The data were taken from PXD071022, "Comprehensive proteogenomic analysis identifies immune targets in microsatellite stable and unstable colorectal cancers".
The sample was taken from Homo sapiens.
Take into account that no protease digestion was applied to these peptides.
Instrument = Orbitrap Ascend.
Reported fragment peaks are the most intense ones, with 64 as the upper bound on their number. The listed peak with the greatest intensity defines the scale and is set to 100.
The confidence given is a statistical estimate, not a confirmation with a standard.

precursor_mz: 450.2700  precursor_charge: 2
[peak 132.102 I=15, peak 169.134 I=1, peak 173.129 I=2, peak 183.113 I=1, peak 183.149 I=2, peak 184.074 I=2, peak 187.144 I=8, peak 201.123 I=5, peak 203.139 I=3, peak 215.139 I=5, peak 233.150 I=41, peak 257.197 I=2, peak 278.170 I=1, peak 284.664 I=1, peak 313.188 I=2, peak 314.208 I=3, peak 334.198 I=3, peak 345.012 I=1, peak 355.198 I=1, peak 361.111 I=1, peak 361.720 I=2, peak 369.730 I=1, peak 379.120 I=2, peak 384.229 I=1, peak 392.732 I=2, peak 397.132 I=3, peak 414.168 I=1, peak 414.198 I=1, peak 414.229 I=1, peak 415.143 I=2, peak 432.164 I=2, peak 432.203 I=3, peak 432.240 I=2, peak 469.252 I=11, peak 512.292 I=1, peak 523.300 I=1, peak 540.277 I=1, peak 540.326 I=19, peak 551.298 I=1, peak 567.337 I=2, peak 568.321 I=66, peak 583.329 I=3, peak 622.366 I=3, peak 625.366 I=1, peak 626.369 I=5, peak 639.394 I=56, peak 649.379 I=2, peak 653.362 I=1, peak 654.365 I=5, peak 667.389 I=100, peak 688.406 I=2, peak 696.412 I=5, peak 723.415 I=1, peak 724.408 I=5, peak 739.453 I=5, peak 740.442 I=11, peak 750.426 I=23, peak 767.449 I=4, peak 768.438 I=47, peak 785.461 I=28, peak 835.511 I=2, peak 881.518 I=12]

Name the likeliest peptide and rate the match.
RPSGAVVTL
P(correct): 99%

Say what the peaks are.
y1+	132.102
int(VT-CO)	173.129
int(VT-H2O)	183.113
int(VT)	201.123
y2-H2O+	215.139
y2+	233.150
b6++	284.664
y3-H2O+	314.208
b7++	334.198
b5+	469.252
a6+	540.326
b6-NH3+	551.298
b6+	568.321
a7+	639.394
b7-H2O+	649.379
b7+	667.389
a8+	740.442
b8-H2O+	750.426
b8+	768.438

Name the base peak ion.
The m/z 667.389 peak is b7+, meaning the first 7 residues (RPSGAVV), charge 1+.

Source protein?
Nitric oxide synthase-interacting protein (NOSIP, Q9Y314), residues 240 to 248.

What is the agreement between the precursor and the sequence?
Error +2.0 ppm vs. calculated m/z 450.2691.